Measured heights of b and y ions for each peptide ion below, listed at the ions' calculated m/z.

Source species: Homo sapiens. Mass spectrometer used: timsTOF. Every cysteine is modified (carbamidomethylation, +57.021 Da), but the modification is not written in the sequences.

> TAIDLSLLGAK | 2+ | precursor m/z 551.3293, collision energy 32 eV
275.171 0.74 "y3"
501.340 0.59 "y5"
588.372 0.74 "y6"
601.319 0.49 "b6"
701.456 1.00 "y7"
714.403 0.64 "b7"
816.483 0.60 "y8"
827.487 0.54 "b8"
884.509 0.82 "b9"
929.567 0.74 "y9"

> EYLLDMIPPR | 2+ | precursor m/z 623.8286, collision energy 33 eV
272.172 0.51 "y2"
293.113 0.76 "b2"
369.224 0.88 "y3"
406.197 0.58 "b3"
482.309 0.36 "y4"
613.349 0.90 "y5"
634.308 0.62 "b5"
728.376 1.00 "y6"
765.349 0.77 "b6"
841.460 0.13 "y7"
954.544 0.50 "y8"

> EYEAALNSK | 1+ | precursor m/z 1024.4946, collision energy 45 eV
348.188 1.00 "y3"
461.272 0.57 "y4"
493.193 0.51 "b4"
532.309 0.53 "y5"
564.230 0.75 "b5"
677.314 0.75 "b6"
732.389 0.18 "y7"
895.452 0.25 "y8"

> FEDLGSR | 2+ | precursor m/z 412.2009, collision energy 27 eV
319.172 0.42 "y3"
392.145 0.34 "b3"
432.257 1.00 "y4"
547.283 0.55 "y5"
676.326 0.78 "y6"

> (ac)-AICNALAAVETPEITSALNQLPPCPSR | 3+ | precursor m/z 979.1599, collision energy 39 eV
626.827 0.69 "y11^2"
685.334 0.15 "b6"
713.340 0.31 "y6"
826.424 1.00 "y7"
827.408 0.30 "b8"
940.980 0.74 "y17^2"
1055.519 0.31 "b10"
1252.647 0.58 "y11"

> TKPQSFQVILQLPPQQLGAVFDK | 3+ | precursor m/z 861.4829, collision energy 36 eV
458.748 0.74 "b8^2"
508.277 0.15 "y4"
515.290 0.49 "b9^2"
600.325 0.39 "y11^2"
635.861 0.38 "b11^2"
636.335 1.00 "y6"
689.362 0.24 "b6"
692.403 0.47 "b12^2"
740.930 0.41 "b13^2"
916.489 0.27 "b8"
1029.573 0.24 "b9"
1102.589 0.32 "y10"
1199.642 0.16 "y11"
1383.799 0.11 "b12"

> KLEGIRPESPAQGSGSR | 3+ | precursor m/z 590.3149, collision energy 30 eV
371.229 0.18 "b3"
554.311 0.71 "b10^2"
589.830 0.38 "b11^2"
662.322 0.37 "y7"
699.858 0.50 "y14^2"
759.374 0.23 "y8"
764.379 0.51 "y15^2"
820.921 1.00 "y16^2"
846.406 0.27 "y9"

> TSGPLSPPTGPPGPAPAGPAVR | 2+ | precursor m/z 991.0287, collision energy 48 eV
274.187 0.24 "y2"
543.277 0.33 "b6"
640.330 1.00 "b7"
667.389 0.90 "y7"
835.478 0.65 "y9"
892.500 0.27 "y10"
895.452 0.17 "b10"
989.553 0.44 "y11"
992.505 0.58 "b11"
1086.605 0.38 "y12"
1143.627 0.50 "y13"
1341.727 0.30 "y15"
1438.780 0.37 "y16"
1525.812 0.11 "y17"

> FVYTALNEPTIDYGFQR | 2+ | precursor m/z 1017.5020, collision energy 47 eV
410.207 1.00 "b3"
507.267 0.72 "y4"
511.255 0.60 "b4"
582.292 0.66 "b5"
670.331 0.47 "y5"
695.376 0.34 "b6"
785.358 0.59 "y6"
898.442 0.38 "y7"
938.462 0.56 "b8"
1096.542 0.45 "y9"
1225.585 0.12 "y10"
1339.628 0.43 "y11"

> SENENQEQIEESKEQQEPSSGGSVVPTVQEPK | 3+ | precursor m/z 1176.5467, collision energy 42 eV
501.267 0.52 "y4"
702.269 0.74 "b6"
798.436 0.62 "y7"
799.407 0.57 "y16^2"
831.312 0.89 "b7"
897.504 0.62 "y8"
1030.438 1.00 "b17^2"
1072.454 0.58 "b9"
1197.647 0.70 "y12"
1365.602 0.53 "b25^2"

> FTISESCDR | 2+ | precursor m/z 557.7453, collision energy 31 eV
249.123 0.10 "b2"
290.146 0.21 "y2"
537.209 0.35 "y4"
666.251 0.13 "y5"
753.283 1.00 "y6"
866.367 0.36 "y7"
967.415 0.16 "y8"

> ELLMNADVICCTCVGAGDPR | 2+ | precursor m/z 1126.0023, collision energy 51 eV
272.172 1.00 "y2"
356.218 0.70 "b3"
572.279 0.34 "y6"
601.301 0.45 "b5"
787.365 0.76 "b7"
1252.487 0.58 "y11"

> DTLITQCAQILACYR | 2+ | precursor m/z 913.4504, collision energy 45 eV
330.166 0.34 "b3"
443.250 0.34 "b4"
498.213 1.00 "y3"
544.298 0.35 "b5"
569.250 0.27 "y4"
672.356 0.06 "b6"
682.334 0.38 "y5"
795.418 0.70 "y6"
832.387 0.27 "b7"
923.477 0.75 "y7"
994.514 0.25 "y8"
1031.483 0.32 "b9"
1144.567 0.36 "b10"
1154.545 0.25 "y9"
1282.603 0.38 "y10"
1383.651 0.29 "y11"
1496.735 0.24 "y12"